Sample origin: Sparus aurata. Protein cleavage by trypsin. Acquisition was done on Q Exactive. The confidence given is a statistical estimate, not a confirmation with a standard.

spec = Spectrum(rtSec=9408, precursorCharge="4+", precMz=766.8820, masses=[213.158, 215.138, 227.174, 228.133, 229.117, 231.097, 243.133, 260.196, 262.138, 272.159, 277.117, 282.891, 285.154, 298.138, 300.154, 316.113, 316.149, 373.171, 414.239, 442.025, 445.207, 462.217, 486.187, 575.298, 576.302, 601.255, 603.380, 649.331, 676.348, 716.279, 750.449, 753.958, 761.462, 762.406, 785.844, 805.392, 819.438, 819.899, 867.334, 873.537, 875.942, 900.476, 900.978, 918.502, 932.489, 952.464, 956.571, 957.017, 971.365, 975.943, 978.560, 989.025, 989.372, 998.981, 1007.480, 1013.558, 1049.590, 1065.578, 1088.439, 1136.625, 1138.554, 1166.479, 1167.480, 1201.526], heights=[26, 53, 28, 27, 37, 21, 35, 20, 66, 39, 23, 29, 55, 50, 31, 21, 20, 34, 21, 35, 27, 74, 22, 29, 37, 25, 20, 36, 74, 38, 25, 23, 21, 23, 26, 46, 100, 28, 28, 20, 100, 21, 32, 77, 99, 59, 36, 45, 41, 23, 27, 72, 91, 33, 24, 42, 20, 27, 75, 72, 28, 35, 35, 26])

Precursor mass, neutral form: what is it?
The neutral mass is 3063.499 Da, from (m/z − 1.00728) × 4.

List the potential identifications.
AHFNMDESGVLLLDRVESVFETIAEDK
How sure: 0.99
Close rivals: none

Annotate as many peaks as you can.
875.94  y15^2
932.49  y16^2
989.37  b9
1088.44  b10
676.35  y6
462.22  y4
989.03  y17^2
262.14  y2
952.46  y8
215.14  internal-TI
298.14  internal-VES-H2O
805.39  y7
971.37  b9-H2O
716.28  b6
229.12  internal-LD
373.17  y3-H2O
998.98  b18-NH3^2
575.30  y5
227.17  internal-LL
1138.55  y10
1201.53  b11
213.16  internal-VL
601.26  b5
1007.48  b18^2
277.12  internal-FE
486.19  b9-H2O^2
316.11  internal-AED
231.10  internal-ET
316.15  internal-VES